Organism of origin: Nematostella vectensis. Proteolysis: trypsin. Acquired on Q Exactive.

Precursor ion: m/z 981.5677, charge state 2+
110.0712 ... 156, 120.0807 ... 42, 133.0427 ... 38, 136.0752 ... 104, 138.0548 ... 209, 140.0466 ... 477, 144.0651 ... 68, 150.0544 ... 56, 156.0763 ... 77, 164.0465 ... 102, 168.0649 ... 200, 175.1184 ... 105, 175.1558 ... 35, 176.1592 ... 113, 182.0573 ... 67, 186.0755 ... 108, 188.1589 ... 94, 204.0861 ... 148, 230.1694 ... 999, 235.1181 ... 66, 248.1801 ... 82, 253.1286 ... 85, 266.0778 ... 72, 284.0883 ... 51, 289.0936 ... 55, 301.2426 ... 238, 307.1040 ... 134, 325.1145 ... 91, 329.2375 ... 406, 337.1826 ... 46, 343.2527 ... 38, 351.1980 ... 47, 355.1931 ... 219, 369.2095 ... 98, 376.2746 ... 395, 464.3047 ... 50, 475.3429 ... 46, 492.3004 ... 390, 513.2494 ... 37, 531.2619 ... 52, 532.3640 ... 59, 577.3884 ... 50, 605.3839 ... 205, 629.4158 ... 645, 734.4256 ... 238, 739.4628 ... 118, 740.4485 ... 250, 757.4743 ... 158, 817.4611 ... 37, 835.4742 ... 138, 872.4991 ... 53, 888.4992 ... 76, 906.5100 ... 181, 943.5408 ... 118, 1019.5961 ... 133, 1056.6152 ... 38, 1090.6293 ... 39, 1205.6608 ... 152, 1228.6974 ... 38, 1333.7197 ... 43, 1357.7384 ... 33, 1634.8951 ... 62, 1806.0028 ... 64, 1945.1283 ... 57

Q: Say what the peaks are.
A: 230.1694 [whole tag], 629.4158 [y4], 329.2375 [b1], 376.2746 [y1], 492.3004 [b2], 740.4485 [y5-NH3], 734.4256 [b4], 301.2426 [a1], 605.3839 [b3], 906.5100 [b6], 757.4743 [y5], 1205.6608 [b9], 835.4742 [b5], 1019.5961 [b7], 943.5408 [y7], 136.0752 [imm Y], 888.4992 [b6-H2O], 532.3640 [y3], 872.4991 [y6], 577.3884 [a3], 464.3047 [a2], 475.3429 [y2], 1333.7197 [b10], 1090.6293 [b8], 1228.6974 [y10], 1056.6152 [y8], 1357.7384 [y11]

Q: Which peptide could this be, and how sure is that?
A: [TMT6plex]-VYIETAIADQPGVK[TMT6plex] (confidence 0.99)

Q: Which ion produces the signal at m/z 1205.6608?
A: The peak at m/z 1205.6608 is assigned to b9, which represents the first 9 residues (VYIETAIAD), charge 1+.

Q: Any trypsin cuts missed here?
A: None present.

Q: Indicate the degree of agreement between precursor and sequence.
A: m/z calculated: 981.5692. Resulting error: -1.6 ppm.